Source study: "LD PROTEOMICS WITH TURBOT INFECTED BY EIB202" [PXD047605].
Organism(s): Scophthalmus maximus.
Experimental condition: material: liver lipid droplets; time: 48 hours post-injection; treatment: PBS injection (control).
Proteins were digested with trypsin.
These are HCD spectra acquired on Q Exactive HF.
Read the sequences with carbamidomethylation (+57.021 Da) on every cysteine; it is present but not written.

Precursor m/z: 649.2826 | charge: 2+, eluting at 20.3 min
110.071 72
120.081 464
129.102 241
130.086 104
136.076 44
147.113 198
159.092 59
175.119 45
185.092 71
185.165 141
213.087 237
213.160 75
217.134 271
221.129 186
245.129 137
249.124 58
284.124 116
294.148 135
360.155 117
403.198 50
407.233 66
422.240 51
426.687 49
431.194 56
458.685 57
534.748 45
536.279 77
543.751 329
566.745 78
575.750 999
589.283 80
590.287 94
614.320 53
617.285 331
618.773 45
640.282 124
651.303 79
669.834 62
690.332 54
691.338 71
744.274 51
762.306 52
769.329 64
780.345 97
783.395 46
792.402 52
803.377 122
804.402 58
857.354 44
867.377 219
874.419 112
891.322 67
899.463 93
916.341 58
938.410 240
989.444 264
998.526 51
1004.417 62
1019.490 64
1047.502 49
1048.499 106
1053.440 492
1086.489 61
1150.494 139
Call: FPDASEDELM[+15.9949]K (99%)
Error: -2.9 ppm
Share of listed intensity explained: 73%
Order not fixed by the main ion series: none
Peaks accounted for: 575.750 [y10++] | 1053.440 [y9] | 120.081 [Imm-F] | 617.285 [prec-CH4SO++] | 543.751 [y10-CH4SO++] | 217.134 [a2] | 989.444 [y9-CH4SO] | 129.102 [y1-H2O] | 938.410 [y8] | 213.087 [PD internal] | 867.377 [y7] | 147.113 [y1] | 1150.494 [y10] | 245.129 [b2] | 294.148 [y2] | 640.282 [prec-H2O++] | 803.377 [y7-CH4SO] | 360.155 [b3] | 284.124 [PDA internal] | 874.419 [y8-CH4SO] | 130.086 [y1-NH3] | 780.345 [y6] | 651.303 [y5] | 566.745 [y10-H2O++] | 536.279 [y4] | 185.092 [PD-CO internal] | 407.233 [y3] | 1004.417 [b9] | 1086.489 [y10-CH4SO] | 431.194 [b4] | 403.198 [a4]